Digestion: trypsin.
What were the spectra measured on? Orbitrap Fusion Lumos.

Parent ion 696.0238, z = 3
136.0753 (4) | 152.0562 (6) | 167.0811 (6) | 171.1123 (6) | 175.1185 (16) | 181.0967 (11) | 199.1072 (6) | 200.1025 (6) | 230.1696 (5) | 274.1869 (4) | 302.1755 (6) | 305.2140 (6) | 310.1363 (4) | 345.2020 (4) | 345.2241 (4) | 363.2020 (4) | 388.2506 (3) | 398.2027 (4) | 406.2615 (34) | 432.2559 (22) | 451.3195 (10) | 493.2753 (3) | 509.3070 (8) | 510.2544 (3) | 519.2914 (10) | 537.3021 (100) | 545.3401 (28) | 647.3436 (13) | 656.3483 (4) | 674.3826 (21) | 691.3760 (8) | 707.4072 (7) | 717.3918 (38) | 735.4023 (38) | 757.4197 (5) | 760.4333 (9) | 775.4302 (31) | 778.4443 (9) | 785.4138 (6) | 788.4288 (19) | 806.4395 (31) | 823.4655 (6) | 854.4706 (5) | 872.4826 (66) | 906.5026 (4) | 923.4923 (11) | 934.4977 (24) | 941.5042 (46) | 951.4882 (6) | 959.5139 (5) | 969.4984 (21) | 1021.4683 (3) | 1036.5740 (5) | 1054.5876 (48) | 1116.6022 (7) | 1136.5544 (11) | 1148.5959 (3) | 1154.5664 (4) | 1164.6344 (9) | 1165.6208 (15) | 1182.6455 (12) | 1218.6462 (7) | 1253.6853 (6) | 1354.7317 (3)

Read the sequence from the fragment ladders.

For the precursor at m/z 696.0238 in charge state 3+, the neutral mass is 2085.050 Da.

y series, C-terminal residue first, counted from water plus a proton (19.018):
y1 175.1185: +156.1007 = R
y2 274.1869: +99.0684 = V
y3 345.2241: +71.0372 = A
y4 432.2559: +87.0318 = S
y5 545.3401: +113.0842 = L/I
y6 674.3826: +129.0425 = E
y7 775.4302: +101.0476 = T
y8 872.4826: +97.0524 = P
From: last y ion; to: whole peptide (MH+); difference: 1213.57 = unidentified residues

b ions in order from the N-terminus, measured from a proton (1.007):
b1 406.2615: +405.2542 = T with the terminal +304.21
b2 537.3021: +131.0406 = M
b4 735.4023: +198.1002 = a gap, perhaps P + T
b5 806.4395: +71.0372 = A
b6 934.4977: +128.0582 = Q

Joining the ladders at b 934.4977 and y 872.4826: 280.08 = unidentified residues

Sequence with mass gaps: (tmtpro)-TM{198.1002}AQ{280.08}PTELSAVR. L is written for L/I.

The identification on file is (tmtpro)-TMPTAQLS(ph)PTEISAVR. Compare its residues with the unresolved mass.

- PT: calculated 198.100, observed 198.1002
- LS(ph): calculated 280.082, observed 280.08
The whole peptide comes to 2085.050 Da, against 2085.050 measured.

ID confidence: 0.99
Peak assignments: 171.11 (internal AV); 175.12 (y1); 181.10 (internal PT-H2O); 199.11 (internal PT); 200.10 (internal AQ); 274.19 (y2); 305.21 (whole tag); 345.22 (y3); 398.20 (internal PTAQ); 406.26 (b1); 432.26 (y4); 509.31 (a2); 519.29 (b2-H2O); 537.30 (b2); 545.34 (y5); 674.38 (y6); 707.41 (a4); 717.39 (b4-H2O); 735.40 (b4); 757.42 (y7-H2O); 775.43 (y7); 778.44 (a5); 788.43 (b5-H2O); 806.44 (b5); 854.47 (y8-H2O); 872.48 (y8); 906.50 (a6); 934.50 (b6); 941.50 (y9-H3PO4); 1021.47 (y9-H2O); 1054.59 (y10-H3PO4); 1116.60 (b8-H3PO4); 1182.65 (y11-H3PO4); 1253.69 (y12-H3PO4); 1354.73 (y13-H3PO4)